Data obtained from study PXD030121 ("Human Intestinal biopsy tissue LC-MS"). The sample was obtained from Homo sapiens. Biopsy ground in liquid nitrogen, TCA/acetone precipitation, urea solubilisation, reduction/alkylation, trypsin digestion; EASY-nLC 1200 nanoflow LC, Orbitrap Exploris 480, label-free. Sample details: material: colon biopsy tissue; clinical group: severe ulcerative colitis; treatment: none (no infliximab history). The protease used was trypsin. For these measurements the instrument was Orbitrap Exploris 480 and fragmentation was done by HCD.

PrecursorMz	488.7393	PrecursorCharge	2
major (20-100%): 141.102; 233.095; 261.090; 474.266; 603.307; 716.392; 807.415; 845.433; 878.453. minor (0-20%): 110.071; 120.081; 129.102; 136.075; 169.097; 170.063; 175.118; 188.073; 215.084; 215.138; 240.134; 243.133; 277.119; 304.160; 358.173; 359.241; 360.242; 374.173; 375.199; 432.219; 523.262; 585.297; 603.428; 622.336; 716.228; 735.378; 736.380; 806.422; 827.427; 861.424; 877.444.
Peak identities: y6 at 716.392, y5 at 603.307, b2 at 261.090, a2 at 233.095, y4 at 474.266, y7 at 845.433, y1 at 175.118, y3 at 375.199, internal EL at 243.133, y7-H2O at 827.427, internal EL-CO at 215.138, b3 at 374.173, y5-H2O at 585.297, y3-NH3 at 358.173, y2 at 304.160
Sequence: MELEVAER
Certainty: secure
Modifications: none
Intensity explained: 64%
Bond coverage: 7 of 7
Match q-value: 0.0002
Protein: Golgin subfamily B member 1 (GOLGB1, Q14789)
Species: Homo sapiens
Precursor neutral mass: 975.464 Da
Residues whose order the peaks leave open: none